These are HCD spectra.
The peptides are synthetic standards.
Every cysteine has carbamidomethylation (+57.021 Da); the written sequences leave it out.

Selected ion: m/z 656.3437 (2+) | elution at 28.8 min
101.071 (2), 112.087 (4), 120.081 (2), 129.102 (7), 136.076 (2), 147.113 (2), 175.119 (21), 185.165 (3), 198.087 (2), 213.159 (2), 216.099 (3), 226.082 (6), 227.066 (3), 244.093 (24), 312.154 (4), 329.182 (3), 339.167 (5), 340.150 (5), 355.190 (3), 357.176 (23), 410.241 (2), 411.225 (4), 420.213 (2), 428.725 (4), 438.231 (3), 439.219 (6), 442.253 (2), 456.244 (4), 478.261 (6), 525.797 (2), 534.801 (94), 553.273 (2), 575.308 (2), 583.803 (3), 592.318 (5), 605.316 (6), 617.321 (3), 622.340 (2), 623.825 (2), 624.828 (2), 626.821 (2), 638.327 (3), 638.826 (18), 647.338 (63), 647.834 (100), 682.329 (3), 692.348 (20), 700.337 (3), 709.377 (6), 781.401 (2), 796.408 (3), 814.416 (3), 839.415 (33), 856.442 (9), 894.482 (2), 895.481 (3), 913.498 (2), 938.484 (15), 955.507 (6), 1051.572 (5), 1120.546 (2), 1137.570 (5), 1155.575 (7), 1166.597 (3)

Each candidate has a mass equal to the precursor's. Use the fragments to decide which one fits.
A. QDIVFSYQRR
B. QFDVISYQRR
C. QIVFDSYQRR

QDIVFSYQRR, choice A. Matching the b and y ions to the spectrum gives 14 for A, 6 for B and 6 for C.

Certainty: 99%
Identified fragments: 101.071 (a1); 112.087 (Imm-R-NH3); 120.081 (Imm-F); 136.076 (Imm-Y); 175.119 (y1); 185.165 (internal IV-CO); 213.159 (internal IV); 216.099 (a2); 226.082 (b2-H2O); 227.066 (b2-NH3); 244.093 (b2); 329.182 (a3); 339.167 (b3-H2O); 340.150 (b3-NH3); 355.190 (y5(2+)); 357.176 (b3); 420.213 (y6-NH3(2+)); 428.725 (y6(2+)); 438.231 (b4-H2O); 439.219 (b4-NH3); 442.253 (y3-NH3); 456.244 (b4); 478.261 (y7(2+)); 525.797 (y8-H2O(2+)); 534.801 (y8(2+)); 583.803 (y9-NH3(2+)); 592.318 (y9(2+)); 605.316 (y4-NH3); 622.340 (y4); 647.338 (parent-H2O(2+)); 647.834 (parent-NH3(2+)); 692.348 (y5-NH3); 709.377 (y5); 839.415 (y6-NH3); 856.442 (y6); 938.484 (y7-NH3); 955.507 (y7); 1051.572 (y8-NH3); 1120.546 (b9-NH3); 1137.570 (b9); 1166.597 (y9-NH3)